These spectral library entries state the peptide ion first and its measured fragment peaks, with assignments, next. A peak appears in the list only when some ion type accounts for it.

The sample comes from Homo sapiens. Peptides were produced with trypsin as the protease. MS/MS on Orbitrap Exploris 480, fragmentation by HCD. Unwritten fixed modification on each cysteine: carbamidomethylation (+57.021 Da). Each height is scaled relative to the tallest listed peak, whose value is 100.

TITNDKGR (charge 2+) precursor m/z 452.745
[
157.108   1 = y1-H2O
175.119   7 = y1
187.144   100 = a2
215.139   15 = b2
216.098   2 = int(TN)
232.140   4 = y2
286.644   1 = y5-NH3++
295.157   4 = y5++
316.187   1 = b3
336.675   3 = y6-H2O++
337.170   3 = y6-NH3++
345.681   20 = y6++
360.235   18 = y3
402.224   5 = y7++
443.742   4 = p-H2O++
475.263   6 = y4
572.282   3 = y5-NH3
589.306   12 = y5
672.337   3 = y6-H2O
673.327   8 = y6-NH3
690.353   81 = y6
803.440   2 = y7
]
Probability: 0.99